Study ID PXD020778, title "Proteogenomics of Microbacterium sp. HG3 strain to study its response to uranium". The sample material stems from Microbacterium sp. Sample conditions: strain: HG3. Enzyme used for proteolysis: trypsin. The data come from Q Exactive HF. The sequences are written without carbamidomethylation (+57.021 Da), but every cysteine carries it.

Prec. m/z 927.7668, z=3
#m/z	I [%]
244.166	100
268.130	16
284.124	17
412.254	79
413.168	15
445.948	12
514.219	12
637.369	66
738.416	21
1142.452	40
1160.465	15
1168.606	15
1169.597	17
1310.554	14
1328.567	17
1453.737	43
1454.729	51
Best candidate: PADETESNTGGTPAPSTGSGTQTPQPAPK
Assignment confidence: 90%
Modified residues: none
Calculated mass: 2780.2737 Da
Precursor mass error: +1.8 ppm
Explained intensity: 92%
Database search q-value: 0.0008
Termini: one end was not made by the enzyme
Stretches of unproven order: P1-D3, E6-T12, P13-A14, P15-T17, G18-Q22, P24-Q25, P26-A27, P28-K29
Annotated peaks:
244.166 → y2
412.254 → y4
637.369 → y6
738.416 → y7
1168.606 → y12
1453.737 → y15
284.124 → b3
413.168 → b4
514.219 → b5
1160.465 → b12
1328.567 → b14
1142.452 → b12-18
1310.554 → b14-18
1454.729 → y15 M+1